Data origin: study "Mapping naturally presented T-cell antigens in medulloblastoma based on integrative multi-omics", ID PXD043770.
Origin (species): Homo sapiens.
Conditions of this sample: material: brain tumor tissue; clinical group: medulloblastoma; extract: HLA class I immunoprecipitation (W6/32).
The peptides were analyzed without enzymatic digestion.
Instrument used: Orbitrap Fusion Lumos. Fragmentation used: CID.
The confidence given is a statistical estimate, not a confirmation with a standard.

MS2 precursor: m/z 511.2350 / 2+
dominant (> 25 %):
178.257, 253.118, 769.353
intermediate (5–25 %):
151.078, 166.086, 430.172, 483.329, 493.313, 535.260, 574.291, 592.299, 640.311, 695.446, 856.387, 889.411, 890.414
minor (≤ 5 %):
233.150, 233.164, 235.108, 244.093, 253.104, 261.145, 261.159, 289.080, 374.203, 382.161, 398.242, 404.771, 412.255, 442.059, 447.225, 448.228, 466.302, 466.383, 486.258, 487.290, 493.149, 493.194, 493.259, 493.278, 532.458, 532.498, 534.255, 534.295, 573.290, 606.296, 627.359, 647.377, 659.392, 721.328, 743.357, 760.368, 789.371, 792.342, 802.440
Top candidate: NEWPLESF (confidence 99%)
Modified residues: none
Elemental formula: C48H64N10O15
Precursor error: +0.2 ppm
Bonds covered: 5 of 7
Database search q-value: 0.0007
Neutral mass: 1020.455 Da
Peak assignments: 166.086 y1, 235.108 y2-H2O, 244.093 b2, 253.118 y2, 382.161 y3, 430.172 b3, 574.291 y5-H2O, 592.299 y5, 640.311 b5, 760.368 y6-H2O, 769.353 b6, 856.387 b7, 889.411 y7-H2O
Probably mixed in: SLVDASWEL (2+), giving 261.145 y2, 447.225 y3, 486.258 b5, 534.255 y4, 573.290 b6